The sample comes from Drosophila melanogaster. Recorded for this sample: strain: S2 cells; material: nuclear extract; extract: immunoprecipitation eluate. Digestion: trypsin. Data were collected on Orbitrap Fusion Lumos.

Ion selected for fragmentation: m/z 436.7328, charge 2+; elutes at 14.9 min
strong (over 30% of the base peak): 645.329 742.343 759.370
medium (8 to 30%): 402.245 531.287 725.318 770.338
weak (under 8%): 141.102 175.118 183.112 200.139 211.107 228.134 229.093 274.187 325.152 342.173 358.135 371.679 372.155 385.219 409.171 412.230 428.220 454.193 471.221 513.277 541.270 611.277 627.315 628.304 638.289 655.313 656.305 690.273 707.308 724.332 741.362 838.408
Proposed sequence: NINENLR
Match probability: 65%
Lower-ranked matches: INNENLR [25%]
Two adjacent residues could be the other way round.
Neutral mass: 871.451 Da
Fragment assignments for the leading candidate:
175.118  y1
402.245  y3
531.287  y4
645.329  y5
228.134  b2
342.173  b3
471.221  b4
385.219  y3-NH3
513.277  y4-H2O
627.315  y5-H2O
628.304  y5-NH3
211.107  b2-NH3
325.152  b3-NH3
454.193  b4-NH3
200.139  a2
428.220  prec-NH3(2+)
358.135  int(NEN)